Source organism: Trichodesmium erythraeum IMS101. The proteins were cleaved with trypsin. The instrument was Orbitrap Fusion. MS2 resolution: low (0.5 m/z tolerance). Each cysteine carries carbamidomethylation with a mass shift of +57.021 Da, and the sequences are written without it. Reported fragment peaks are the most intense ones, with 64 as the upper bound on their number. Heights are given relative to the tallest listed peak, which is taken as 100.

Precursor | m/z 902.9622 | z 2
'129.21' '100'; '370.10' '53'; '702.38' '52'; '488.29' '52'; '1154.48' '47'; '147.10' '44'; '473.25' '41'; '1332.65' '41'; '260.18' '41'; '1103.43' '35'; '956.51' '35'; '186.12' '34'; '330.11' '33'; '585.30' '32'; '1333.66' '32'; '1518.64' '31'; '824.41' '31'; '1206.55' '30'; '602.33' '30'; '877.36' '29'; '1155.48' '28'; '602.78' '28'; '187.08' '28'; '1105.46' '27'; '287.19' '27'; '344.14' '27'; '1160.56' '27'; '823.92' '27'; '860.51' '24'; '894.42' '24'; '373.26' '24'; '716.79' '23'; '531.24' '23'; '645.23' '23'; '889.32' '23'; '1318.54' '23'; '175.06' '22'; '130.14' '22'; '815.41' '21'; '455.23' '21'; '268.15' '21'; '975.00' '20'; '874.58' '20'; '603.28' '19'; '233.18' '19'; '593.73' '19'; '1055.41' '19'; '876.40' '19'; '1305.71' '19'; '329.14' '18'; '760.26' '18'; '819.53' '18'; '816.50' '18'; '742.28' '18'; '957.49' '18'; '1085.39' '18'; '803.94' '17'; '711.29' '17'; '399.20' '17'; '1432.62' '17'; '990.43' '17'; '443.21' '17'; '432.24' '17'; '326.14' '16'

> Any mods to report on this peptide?
The answer is no.

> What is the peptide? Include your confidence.
TGKGEGDDETITIDLLK
Assignment confidence: 99%

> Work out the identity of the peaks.
y1 = 147.10 | y2 = 260.18 | b3 = 287.19 | b4-H2O = 326.14 | b4 = 344.14 | y3 = 373.26 | b5-H2O = 455.23 | b5 = 473.25 | y4 = 488.29 | b12 2+ = 602.78 | b7 = 645.23 | y6 = 702.38 | b14 2+ = 716.79 | b8-H2O = 742.28 | b8 = 760.26 | y7 = 815.41 | y15 2+ = 824.41 | b9 = 889.32 | b10 = 990.43 | b11-H2O = 1085.39 | b11 = 1103.43 | y10 = 1160.56 | y12 = 1332.65 | y12 13C = 1333.66 | b14 = 1432.62 | y14 = 1518.64